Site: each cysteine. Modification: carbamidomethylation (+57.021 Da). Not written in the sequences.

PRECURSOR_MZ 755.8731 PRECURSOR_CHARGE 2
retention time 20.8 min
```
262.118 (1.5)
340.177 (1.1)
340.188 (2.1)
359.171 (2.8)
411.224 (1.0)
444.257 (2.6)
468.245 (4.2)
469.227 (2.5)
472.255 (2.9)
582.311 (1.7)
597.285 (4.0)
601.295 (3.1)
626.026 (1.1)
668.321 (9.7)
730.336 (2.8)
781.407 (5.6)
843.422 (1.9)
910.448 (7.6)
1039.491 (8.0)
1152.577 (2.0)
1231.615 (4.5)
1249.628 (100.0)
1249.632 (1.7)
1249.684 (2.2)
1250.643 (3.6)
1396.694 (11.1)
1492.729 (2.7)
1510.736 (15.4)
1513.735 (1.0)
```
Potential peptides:
#1 GGFPIEEIAEGTYK | 99%
Modified residues: none
Elemental formula: C69H103N15O23
Mass error: -2.3 ppm
Bond coverage: 10 of 13
Protein: Vitamin B12-dependent ribonucleotide reductase (Amuc_1970, B2UNR7)
Organism: Akkermansia muciniphila
Observed mass: 1509.732 Da
Peak identities:
```
262.118 (1.5) "b3"
340.177 (1.1) "?"
340.188 (2.1) "internal PIE"
359.171 (2.8) "b4"
411.224 (1.0) "y3"
444.257 (2.6) "a5"
468.245 (4.2) "y4"
469.227 (2.5) "internal PIEE"
472.255 (2.9) "b5"
582.311 (1.7) "internal PIEEI"
597.285 (4.0) "y5"
601.295 (3.1) "b6"
626.026 (1.1) "?"
668.321 (9.7) "y6"
730.336 (2.8) "b7"
781.407 (5.6) "y7"
843.422 (1.9) "b8"
910.448 (7.6) "y8"
1039.491 (8.0) "y9"
1152.577 (2.0) "y10"
1231.615 (4.5) "y11-H2O"
1249.628 (100.0) "?"
1249.632 (1.7) "y11"
1249.684 (2.2) "?"
1250.643 (3.6) "?"
1396.694 (11.1) "y12"
1492.729 (2.7) "?"
1510.736 (15.4) "p"
1513.735 (1.0) "?"
```

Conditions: The sample originates from Akkermansia muciniphila ATCC BAA-835. Sample conditions: strain: ATCC BAA-835; treatment: monoculture; medium: BHI base medium; material: cell pellet; time: 24 h. Digestion enzyme: trypsin. The data come from timsTOF Pro.